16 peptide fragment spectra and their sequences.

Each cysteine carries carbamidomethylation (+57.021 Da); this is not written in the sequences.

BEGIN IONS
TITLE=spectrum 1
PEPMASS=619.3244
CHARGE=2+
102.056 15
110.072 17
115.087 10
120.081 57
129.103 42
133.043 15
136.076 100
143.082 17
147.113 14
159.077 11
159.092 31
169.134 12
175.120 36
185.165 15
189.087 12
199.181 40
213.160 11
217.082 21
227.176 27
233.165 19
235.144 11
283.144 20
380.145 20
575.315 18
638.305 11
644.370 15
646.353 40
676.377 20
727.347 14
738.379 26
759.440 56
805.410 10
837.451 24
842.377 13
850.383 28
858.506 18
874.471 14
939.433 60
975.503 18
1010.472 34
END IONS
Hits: {"SEYVLAASLER": "99%"}
Formula: C54H88N14O19 | Backbone bonds with an ion: 6 of 10 | Species: Trypanosoma brucei
Explained peaks: [(175.120, "y1"), (575.315, "y5"), (646.353, "y6"), (759.440, "y7"), (858.506, "y8"), (217.082, "b2"), (380.145, "b3"), (189.087, "a2"), (102.056, "imm(E)"), (136.076, "imm(Y)")]

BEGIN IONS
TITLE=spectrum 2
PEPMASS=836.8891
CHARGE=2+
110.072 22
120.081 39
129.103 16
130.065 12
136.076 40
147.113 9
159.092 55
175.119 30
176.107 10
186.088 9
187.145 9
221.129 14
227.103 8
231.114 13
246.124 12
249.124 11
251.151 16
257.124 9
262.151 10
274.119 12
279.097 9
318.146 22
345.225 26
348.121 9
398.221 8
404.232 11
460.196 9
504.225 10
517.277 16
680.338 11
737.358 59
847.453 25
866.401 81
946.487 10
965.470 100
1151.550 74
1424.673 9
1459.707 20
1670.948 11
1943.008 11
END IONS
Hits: {"FTSWWVEGYGDAVR": "99%"}
Formula: C79H105N19O22 | Backbone bonds with an ion: 9 of 13 | Species: Trypanosoma brucei
Explained peaks: [(175.119, "y1"), (345.225, "y3"), (517.277, "y5"), (680.338, "y6"), (737.358, "y7"), (866.401, "y8"), (965.470, "y9"), (1151.550, "y10"), (1424.673, "y12"), (249.124, "b2"), (231.114, "b2-H2O"), (318.146, "b3-H2O"), (504.225, "b4-H2O"), (221.129, "a2"), (246.124, "int SW-CO"), (274.119, "int SW"), (460.196, "int SWW"), (120.081, "imm(F)"), (136.076, "imm(Y)"), (159.092, "imm(W)")]

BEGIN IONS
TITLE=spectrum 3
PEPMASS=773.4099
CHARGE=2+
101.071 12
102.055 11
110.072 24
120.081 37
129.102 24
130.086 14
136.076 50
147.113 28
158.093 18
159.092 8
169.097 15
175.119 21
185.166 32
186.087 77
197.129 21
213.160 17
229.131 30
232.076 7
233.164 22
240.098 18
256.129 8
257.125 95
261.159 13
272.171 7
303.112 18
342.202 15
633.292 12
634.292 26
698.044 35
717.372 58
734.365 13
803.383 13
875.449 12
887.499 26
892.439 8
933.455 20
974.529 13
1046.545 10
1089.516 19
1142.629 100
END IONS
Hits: {"NAAFPASPIMTQAVK": "90%"}
Formula: C69H112N18O20S | Backbone bonds with an ion: 6 of 14 | Species: Trypanosoma brucei
Explained peaks: [(147.113, "y1"), (887.499, "y8"), (974.529, "y9"), (1142.629, "y11"), (186.087, "b2"), (257.125, "b3"), (129.102, "y1-H2O"), (130.086, "y1-NH3"), (240.098, "b3-NH3"), (158.093, "a2"), (229.131, "a3"), (169.097, "int PA"), (256.129, "int PAS"), (101.071, "imm(Q)"), (120.081, "imm(F)")]

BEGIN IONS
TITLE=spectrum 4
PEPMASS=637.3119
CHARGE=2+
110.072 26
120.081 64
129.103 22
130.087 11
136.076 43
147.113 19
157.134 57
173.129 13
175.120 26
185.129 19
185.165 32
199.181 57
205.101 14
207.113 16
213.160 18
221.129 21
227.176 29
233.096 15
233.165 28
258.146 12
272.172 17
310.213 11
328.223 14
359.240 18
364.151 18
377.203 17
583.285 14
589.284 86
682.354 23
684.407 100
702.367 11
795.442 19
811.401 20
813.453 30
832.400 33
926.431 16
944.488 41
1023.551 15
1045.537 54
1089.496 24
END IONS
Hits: {"AIYDGFMTIDK": "90%"}
Formula: C58H88N12O18S | Backbone bonds with an ion: 4 of 10 | Species: Trypanosoma brucei
Explained peaks: [(147.113, "y1"), (811.401, "y7"), (926.431, "y8"), (1089.496, "y9"), (185.129, "b2"), (129.103, "y1-H2O"), (130.087, "y1-NH3"), (157.134, "a2"), (120.081, "imm(F)"), (136.076, "imm(Y)")]

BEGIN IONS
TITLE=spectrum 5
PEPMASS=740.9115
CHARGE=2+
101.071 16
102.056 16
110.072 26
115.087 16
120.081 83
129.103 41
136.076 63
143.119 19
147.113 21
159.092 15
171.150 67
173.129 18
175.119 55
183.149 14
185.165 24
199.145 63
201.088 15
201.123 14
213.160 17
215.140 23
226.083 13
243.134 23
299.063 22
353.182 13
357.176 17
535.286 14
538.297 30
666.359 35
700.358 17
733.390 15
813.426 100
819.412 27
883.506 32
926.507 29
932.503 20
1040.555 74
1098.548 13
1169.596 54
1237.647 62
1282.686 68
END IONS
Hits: {"VVLENLFQTYVR": "99%"}
Formula: C69H109N17O19 | Backbone bonds with an ion: 8 of 11 | Species: Trypanosoma brucei
Explained peaks: [(175.119, "y1"), (538.297, "y4"), (666.359, "y5"), (813.426, "y6"), (926.507, "y7"), (1040.555, "y8"), (1169.596, "y9"), (1282.686, "y10"), (199.145, "b2"), (171.150, "a2"), (185.165, "int VL-CO"), (213.160, "int VL"), (215.140, "int LE-CO"), (243.134, "int LE"), (357.176, "int LEN"), (101.071, "imm(Q)"), (102.056, "imm(E)"), (120.081, "imm(F)"), (136.076, "imm(Y)")]

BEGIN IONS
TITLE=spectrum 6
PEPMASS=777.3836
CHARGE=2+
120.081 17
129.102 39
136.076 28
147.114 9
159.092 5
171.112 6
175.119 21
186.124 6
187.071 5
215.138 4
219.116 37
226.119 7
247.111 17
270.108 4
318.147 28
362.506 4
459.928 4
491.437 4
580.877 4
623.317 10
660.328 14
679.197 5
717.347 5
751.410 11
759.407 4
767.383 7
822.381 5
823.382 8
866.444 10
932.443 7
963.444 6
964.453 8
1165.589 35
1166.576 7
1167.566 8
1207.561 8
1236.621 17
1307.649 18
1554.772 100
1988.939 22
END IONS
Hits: {"M(ox)VAAGLEDGSVAVYR": "90%"}
Formula: C66H108N18O23S | Backbone bonds with an ion: 6 of 14 | Species: Trypanosoma brucei
Explained peaks: [(175.119, "y1"), (751.410, "y7"), (866.444, "y8"), (1165.589, "y11"), (1236.621, "y12"), (1307.649, "y13"), (247.111, "b2"), (318.147, "b3"), (219.116, "a2"), (136.076, "imm(Y)")]

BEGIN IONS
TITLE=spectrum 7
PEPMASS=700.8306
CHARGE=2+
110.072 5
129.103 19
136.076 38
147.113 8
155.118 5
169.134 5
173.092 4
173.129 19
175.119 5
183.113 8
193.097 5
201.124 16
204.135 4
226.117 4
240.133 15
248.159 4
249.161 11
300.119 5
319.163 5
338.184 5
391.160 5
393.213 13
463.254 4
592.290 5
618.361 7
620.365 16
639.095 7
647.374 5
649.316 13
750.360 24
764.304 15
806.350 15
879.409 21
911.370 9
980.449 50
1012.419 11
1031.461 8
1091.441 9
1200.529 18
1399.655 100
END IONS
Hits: {"LSGYTETGENTTK": "99%"}
Formula: C58H93N15O25 | Backbone bonds with an ion: 9 of 12 | Species: Trypanosoma brucei
Explained peaks: [(147.113, "y1"), (248.159, "y2"), (463.254, "y4"), (592.290, "y5"), (649.316, "y6"), (750.360, "y7"), (879.409, "y8"), (980.449, "y9"), (1200.529, "y11"), (201.124, "b2"), (129.103, "y1-H2O"), (183.113, "b2-H2O"), (240.133, "b3-H2O"), (173.129, "a2"), (136.076, "imm(Y)")]

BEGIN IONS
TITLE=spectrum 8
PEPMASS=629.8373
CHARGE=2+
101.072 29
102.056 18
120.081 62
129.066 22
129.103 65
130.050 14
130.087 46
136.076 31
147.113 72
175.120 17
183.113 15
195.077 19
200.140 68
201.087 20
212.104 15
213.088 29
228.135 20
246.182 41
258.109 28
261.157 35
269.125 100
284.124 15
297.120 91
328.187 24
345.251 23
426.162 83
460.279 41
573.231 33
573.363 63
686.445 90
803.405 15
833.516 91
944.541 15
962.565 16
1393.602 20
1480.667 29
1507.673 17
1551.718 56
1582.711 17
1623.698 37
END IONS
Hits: {"(pyro)-QGGAEFLLDVVK": "99%"}
Formula: C58H91N13O18 | Backbone bonds with an ion: 8 of 11 | Species: Trypanosoma brucei
Explained peaks: [(147.113, "y1"), (246.182, "y2"), (345.251, "y3"), (460.279, "y4"), (573.363, "y5"), (686.445, "y6"), (833.516, "y7"), (962.565, "y8"), (297.120, "b4"), (426.162, "b5"), (573.231, "b6"), (129.103, "y1-H2O"), (130.087, "y1-NH3"), (944.541, "y8-H2O"), (269.125, "a4"), (129.066, "int GA"), (201.087, "int AE"), (258.109, "int GAE"), (328.187, "int LDV"), (101.072, "imm(Q)"), (102.056, "imm(E)"), (120.081, "imm(F)")]

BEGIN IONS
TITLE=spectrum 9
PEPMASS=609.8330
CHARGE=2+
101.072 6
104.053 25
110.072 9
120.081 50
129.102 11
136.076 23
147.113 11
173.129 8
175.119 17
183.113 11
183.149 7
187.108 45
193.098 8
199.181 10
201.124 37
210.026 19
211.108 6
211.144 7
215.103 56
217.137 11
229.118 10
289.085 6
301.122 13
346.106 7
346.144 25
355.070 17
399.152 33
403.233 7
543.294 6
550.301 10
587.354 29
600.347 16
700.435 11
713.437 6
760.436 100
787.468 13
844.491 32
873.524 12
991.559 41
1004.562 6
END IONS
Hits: {"DVMLPLFNAAK": "99%"}
Formula: C56H91N13O15S | Backbone bonds with an ion: 6 of 10 | Species: Trypanosoma brucei
Explained peaks: [(147.113, "y1"), (403.233, "y4"), (550.301, "y5"), (760.436, "y7"), (873.524, "y8"), (1004.562, "y9"), (215.103, "b2"), (346.144, "b3"), (129.102, "y1-H2O"), (201.124, "y2-NH3"), (187.108, "a2"), (183.149, "int LP-CO"), (211.144, "int LP"), (543.294, "int PLFNA"), (104.053, "imm(M)"), (120.081, "imm(F)")]

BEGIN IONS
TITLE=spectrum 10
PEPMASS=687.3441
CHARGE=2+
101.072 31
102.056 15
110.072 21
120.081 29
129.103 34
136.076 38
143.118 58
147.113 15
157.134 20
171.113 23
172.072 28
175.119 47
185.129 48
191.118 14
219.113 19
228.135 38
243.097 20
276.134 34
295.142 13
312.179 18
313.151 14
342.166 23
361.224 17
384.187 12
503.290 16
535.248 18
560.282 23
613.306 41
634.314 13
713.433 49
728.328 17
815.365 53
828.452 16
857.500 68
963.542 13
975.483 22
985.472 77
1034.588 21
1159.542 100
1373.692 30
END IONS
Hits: {"GNVQM(ox)DPISQLR": "90%"}
Formula: C56H96N18O20S | Backbone bonds with an ion: 6 of 11 | Species: Trypanosoma brucei
Explained peaks: [(175.119, "y1"), (503.290, "y4"), (713.433, "y6"), (828.452, "y7"), (975.483, "y8"), (172.072, "b2"), (101.072, "imm(Q)")]

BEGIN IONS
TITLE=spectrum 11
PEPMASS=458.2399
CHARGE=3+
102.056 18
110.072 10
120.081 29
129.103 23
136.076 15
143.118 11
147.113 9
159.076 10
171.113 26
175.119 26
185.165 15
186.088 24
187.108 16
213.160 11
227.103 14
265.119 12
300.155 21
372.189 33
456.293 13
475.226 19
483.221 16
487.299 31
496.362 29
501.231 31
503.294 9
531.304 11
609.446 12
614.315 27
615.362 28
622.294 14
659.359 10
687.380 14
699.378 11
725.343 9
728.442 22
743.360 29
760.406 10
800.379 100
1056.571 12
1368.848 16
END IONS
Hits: {"TNTPDELVAEKR": "90%"}
Formula: C57H97N17O22 | Backbone bonds with an ion: 3 of 11 | Species: Trypanosoma brucei
Explained peaks: [(175.119, "y1"), (503.294, "y4"), (1056.571, "y9"), (102.056, "imm(E)")]

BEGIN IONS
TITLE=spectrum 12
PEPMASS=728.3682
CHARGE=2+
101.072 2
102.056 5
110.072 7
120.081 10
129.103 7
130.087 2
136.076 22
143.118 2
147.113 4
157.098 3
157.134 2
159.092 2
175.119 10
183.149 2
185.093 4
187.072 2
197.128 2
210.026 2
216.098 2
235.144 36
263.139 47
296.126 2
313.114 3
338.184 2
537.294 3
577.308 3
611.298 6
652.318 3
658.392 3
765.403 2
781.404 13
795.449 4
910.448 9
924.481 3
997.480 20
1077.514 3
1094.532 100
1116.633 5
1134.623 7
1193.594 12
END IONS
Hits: {"YVVPSEGICIYR": "99%"}
Formula: C66H102N16O19S | Backbone bonds with an ion: 8 of 11 | Species: Trypanosoma brucei
Explained peaks: [(175.119, "y1"), (338.184, "y2"), (611.298, "y4"), (781.404, "y6"), (910.448, "y7"), (997.480, "y8"), (1094.532, "y9"), (1193.594, "y10"), (263.139, "b2"), (1077.514, "y9-NH3"), (235.144, "a2"), (157.098, "int PS-CO"), (185.093, "int PS"), (187.072, "int EG"), (197.128, "int VP"), (102.056, "imm(E)"), (136.076, "imm(Y)")]

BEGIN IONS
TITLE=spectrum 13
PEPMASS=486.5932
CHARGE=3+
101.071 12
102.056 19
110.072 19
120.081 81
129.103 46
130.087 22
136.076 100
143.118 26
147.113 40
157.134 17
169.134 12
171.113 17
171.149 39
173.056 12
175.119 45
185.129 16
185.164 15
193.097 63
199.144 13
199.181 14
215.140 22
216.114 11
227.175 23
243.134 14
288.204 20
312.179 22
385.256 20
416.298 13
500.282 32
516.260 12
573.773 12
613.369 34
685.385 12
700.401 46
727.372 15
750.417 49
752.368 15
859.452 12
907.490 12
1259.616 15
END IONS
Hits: {"VVIDGDDGGVDLRK": "90%"}
Formula: C61H104N18O23 | Backbone bonds with an ion: 5 of 13 | Species: Trypanosoma brucei
Explained peaks: [(147.113, "y1"), (416.298, "y3"), (516.260, "y10++"), (573.773, "y11++"), (1259.616, "y12"), (199.144, "b2"), (129.103, "y1-H2O"), (130.087, "y1-NH3"), (613.369, "y5-NH3"), (171.149, "a2")]

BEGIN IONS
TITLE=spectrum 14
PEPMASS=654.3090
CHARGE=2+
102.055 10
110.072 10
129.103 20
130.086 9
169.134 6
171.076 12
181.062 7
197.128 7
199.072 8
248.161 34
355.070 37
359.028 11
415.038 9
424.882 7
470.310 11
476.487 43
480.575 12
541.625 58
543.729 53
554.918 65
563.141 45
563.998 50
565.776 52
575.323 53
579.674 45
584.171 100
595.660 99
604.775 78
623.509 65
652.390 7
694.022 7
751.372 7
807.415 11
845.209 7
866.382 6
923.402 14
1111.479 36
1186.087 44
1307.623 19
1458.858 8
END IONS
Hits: {"VPSTGDASTETSR": "90%"}
Formula: C51H86N16O24 | Backbone bonds with an ion: 4 of 12 | Species: Trypanosoma brucei
Explained peaks: [(866.382, "y8"), (923.402, "y9"), (1111.479, "y11"), (604.775, "y12++"), (197.128, "b2"), (169.134, "a2"), (102.055, "imm(E)")]

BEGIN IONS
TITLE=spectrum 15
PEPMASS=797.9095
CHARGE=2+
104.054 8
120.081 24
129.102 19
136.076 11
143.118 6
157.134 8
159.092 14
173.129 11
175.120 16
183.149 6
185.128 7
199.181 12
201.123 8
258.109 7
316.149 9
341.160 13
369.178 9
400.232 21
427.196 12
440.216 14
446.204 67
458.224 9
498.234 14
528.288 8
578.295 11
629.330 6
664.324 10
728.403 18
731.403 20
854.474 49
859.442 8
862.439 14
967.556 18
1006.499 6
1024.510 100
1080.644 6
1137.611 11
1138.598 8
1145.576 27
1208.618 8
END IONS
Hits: {"SLDAALPFYELAER": "90%"}
Formula: C73H111N17O23 | Backbone bonds with an ion: 6 of 13 | Species: Trypanosoma brucei
Explained peaks: [(175.120, "y1"), (1024.510, "y8"), (1137.611, "y9"), (1208.618, "y10"), (201.123, "b2"), (316.149, "b3"), (458.224, "b5"), (1006.499, "y8-H2O"), (369.178, "b4-H2O"), (440.216, "b5-H2O"), (173.129, "a2"), (258.109, "int DAA"), (120.081, "imm(F)"), (136.076, "imm(Y)")]

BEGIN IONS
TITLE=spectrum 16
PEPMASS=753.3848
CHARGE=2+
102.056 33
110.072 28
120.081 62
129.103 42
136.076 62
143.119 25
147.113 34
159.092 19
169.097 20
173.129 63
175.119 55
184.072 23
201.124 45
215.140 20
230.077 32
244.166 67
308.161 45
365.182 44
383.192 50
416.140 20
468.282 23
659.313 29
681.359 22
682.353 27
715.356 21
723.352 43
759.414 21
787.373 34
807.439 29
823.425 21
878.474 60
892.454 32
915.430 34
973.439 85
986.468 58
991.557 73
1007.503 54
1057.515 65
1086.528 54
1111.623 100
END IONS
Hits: {"DNADVLADALLYGR": "90%"}
Formula: C65H104N18O23 | Backbone bonds with an ion: 6 of 13 | Species: Trypanosoma brucei
Explained peaks: [(175.119, "y1"), (807.439, "y7"), (878.474, "y8"), (991.557, "y9"), (230.077, "b2"), (416.140, "b4"), (136.076, "imm(Y)")]

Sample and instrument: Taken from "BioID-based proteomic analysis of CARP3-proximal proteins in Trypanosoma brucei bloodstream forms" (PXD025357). The sample derives from Trypanosoma brucei. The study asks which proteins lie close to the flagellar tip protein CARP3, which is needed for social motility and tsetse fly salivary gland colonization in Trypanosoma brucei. Digestion enzyme: trypsin. Instrument | Q Exactive. Fragment m/z values are singly charged equivalents where a charge could be assigned, and as recorded otherwise.